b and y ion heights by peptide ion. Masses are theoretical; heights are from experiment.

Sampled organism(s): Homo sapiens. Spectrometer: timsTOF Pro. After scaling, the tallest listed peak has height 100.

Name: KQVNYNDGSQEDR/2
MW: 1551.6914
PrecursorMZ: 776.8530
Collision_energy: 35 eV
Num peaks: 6
356.2292 87 b3
419.1885 100 y3
470.2722 20 b4
691.3005 18 y6
920.3704 43 y8
1083.4337 69 y9

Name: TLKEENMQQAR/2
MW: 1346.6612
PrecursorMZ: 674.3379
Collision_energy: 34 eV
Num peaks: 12
472.2766 51 b4
502.2732 51 y4
601.3192 15 b5
633.3137 46 y5
715.3621 60 b6
747.3566 39 y6
846.4026 54 b7
876.3992 100 y7
974.4612 39 b8
1005.4418 27 y8
1133.5367 77 y9
1173.5569 26 b10

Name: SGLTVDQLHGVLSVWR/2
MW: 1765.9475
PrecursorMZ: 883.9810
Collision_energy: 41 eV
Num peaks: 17
258.1448 97 b3
359.1925 90 b4
361.1983 93 y2
458.2609 49 b5
460.2667 17 y3
547.2987 86 y4
660.3828 83 y5
701.3464 100 b7
759.4512 81 y6
814.4305 36 b8
816.4727 98 y7
951.4894 41 b9
953.5316 97 y8
1008.5109 92 b10
1066.6156 22 y9
1107.5793 36 b11
1309.7012 36 y11

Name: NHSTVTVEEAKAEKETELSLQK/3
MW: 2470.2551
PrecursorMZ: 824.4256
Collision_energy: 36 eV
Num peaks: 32
252.1091 100 b2
275.1714 49 y2
339.1411 46 b3
440.1888 81 b4
538.3033 77 y9 2+
539.2573 91 b5
588.3715 14 y5
638.3432 99 y11 2+
640.3049 70 b6
702.3907 34 y12 2+
737.9092 14 y13 2+
739.3734 31 b7
762.8863 14 b14 2+
802.4305 67 y14 2+
818.4618 17 y7
827.4076 51 b15 2+
877.9314 33 b16 2+
916.4860 91 y16 2+
942.4527 69 b17 2+
947.5044 17 y8
967.0098 66 y17 2+
998.9948 16 b18 2+
1016.5441 96 y18 2+
1067.0679 84 y19 2+
1068.4956 36 b10
1075.5994 33 y9
1099.0527 16 b20 2+
1110.5839 53 y20 2+
1163.0820 96 b21 2+
1196.5906 73 b11
1204.6420 30 y10
1275.6791 16 y11

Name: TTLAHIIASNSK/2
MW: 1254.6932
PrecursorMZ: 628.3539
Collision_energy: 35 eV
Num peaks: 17
234.1448 75 y2
316.1867 48 b3
348.1877 55 y3
387.2238 20 b4
435.2198 37 y4
506.2569 96 y5
524.2827 100 b5
619.3409 95 y6
637.3668 23 b6
732.4250 46 y7
750.4509 33 b7
821.4880 22 b8
869.4839 39 y8
908.5200 22 b9
940.5211 39 y9
1022.5629 12 b10
1053.6051 40 y10